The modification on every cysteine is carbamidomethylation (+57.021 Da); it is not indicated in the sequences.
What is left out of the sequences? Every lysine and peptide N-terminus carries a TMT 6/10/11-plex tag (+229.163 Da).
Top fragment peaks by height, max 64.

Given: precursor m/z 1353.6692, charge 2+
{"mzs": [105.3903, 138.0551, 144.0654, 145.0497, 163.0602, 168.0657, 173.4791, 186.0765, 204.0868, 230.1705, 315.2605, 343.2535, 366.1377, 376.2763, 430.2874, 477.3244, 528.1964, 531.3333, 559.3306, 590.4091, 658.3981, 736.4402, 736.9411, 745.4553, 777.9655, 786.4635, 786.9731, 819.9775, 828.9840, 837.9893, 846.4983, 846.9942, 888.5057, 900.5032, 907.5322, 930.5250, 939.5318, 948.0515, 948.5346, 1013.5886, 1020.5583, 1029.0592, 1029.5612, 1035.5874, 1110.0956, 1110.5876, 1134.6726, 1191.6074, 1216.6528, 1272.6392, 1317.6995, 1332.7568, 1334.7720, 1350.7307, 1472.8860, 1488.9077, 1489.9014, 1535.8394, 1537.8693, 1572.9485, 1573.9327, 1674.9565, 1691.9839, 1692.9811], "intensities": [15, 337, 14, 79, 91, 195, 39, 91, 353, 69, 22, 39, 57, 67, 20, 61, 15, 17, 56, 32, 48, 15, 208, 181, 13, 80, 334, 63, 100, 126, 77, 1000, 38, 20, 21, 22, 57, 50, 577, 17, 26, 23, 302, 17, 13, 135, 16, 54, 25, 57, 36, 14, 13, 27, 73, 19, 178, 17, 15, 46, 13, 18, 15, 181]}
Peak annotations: 376.2763 (y1 +K), 477.3244 (y2 +T), 590.4091 (y3 +L), 343.2535 (b1 +L), 430.2874 (b2 +S), 559.3306 (b3 +E), 658.3981 (b4 +V), 786.4635 (b5 +Q), 900.5032 (b6 +N), 1013.5886 (b7 +L), 315.2605 (a1), 531.3333 (a3), 138.0551 (oxonium HexNAc fragment), 144.0654 (oxonium HexNAc fragment), 168.0657 (oxonium HexNAc-2H2O), 186.0765 (oxonium HexNAc-H2O), 204.0868 (oxonium HexNAc), 366.1377 (oxonium HexHexNAc), 528.1964 (oxonium Hex2HexNAc), 745.4553 (Y0^2), 846.9942 (Y1^2), 948.5346 (Y2^2), 1029.5612 (Y3^2), 1110.5876 (Y4^2), 1191.6074 (Y5^2), 1489.9014 (Y0), 1692.9811 (Y1), 230.1705 (cleaved tag)
Peptide: LSEVQN(+1216.42)LTK
Chance of being right: 90%
Competing matches: none in contention
Chemical formula: C106[13C]8H194N16[15N]2O55; Precursor mass error: +3.4 ppm; Explained intensity: 70%; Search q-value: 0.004; Neutral mass: 2705.324 Da; Stretches of unproven order: none

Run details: Organism: Chlamydomonas reinhardtii. Conditions of this sample: material: extracellular vesicles from culture medium. The digest was prepared with trypsin. Run on Orbitrap Fusion, fragmented with HCD.